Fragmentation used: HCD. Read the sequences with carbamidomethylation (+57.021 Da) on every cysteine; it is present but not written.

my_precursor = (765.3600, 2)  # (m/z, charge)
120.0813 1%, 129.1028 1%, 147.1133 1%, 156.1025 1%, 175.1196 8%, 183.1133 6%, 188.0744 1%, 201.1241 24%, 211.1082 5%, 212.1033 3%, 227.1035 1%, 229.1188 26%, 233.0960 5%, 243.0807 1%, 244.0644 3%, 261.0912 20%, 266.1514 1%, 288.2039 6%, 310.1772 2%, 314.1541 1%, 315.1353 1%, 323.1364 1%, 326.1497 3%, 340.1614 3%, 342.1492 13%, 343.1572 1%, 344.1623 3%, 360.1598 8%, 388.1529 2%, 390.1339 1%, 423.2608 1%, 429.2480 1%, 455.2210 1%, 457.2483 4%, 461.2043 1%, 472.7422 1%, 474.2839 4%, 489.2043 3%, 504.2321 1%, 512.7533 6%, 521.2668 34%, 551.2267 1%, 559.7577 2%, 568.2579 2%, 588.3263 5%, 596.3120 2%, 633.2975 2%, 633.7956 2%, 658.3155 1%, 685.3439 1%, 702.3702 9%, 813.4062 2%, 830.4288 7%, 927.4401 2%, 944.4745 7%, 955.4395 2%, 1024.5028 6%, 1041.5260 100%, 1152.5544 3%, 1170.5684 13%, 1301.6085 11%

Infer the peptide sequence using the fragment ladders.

The precursor is at m/z 765.3600, its charge is 2+, and its neutral mass is 1528.705 Da.

From the C-terminus, the y series, with water plus one proton (19.018) as its origin:
y1 175.1196: +156.1018 = R
y2 288.2039: +113.0843 = L/I
y3 474.2839: +186.0800 = W
y4 588.3263: +114.0424 = N
y5 702.3702: +114.0439 = N
y6 830.4288: +128.0586 = Q
y7 944.4745: +114.0457 = N
y8 1041.5260: +97.0515 = P
y9 1170.5684: +129.0424 = E
y10 1301.6085: +131.0401 = M
Remainder from the last y ion to MH+: 228.10 = a gap that could be D + L/I, or E + V, or M + P, or N + N

With a proton (1.007) as the starting point, the b ladder from the N-terminus reads:
b2 229.1188: +228.1115 = a gap that could be D + L/I, or E + V, or M + P
b3 360.1598: +131.0410 = M
b4 489.2043: +129.0445 = E

Combined: (228.1115 Da)MEPNQNNWLR. These steps give only the mass of each gap. Any L could be I.

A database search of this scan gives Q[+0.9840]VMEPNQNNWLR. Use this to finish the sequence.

228.1115: Q[+0.9840]V, 228.111 by calculation
Calculated mass 1528.709 Da; observed 1528.705 Da.

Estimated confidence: high
What each peak is: 175.1196: y1; 288.2039: y2; 474.2839: y3; 588.3263: y4; 702.3702: y5; 830.4288: y6; 944.4745: y7; 472.7422: y7++; 1041.5260: y8; 521.2668: y8++; 1170.5684: y9; 1301.6085: y10; 229.1188: b2; 360.1598: b3; 489.2043: b4; 685.3439: y5-NH3; 813.4062: y6-NH3; 927.4401: y7-NH3; 1024.5028: y8-NH3; 512.7533: y8-NH3++; 1152.5544: y9-H2O; 211.1082: b2-H2O; 342.1492: b3-H2O; 201.1241: a2; 461.2043: a4; 212.1033: internal-PN; 227.1035: internal-EP; 233.0960: internal-ME-CO; 243.0807: internal-ME-H2O; 261.0912: internal-ME; 340.1614: internal-PNQ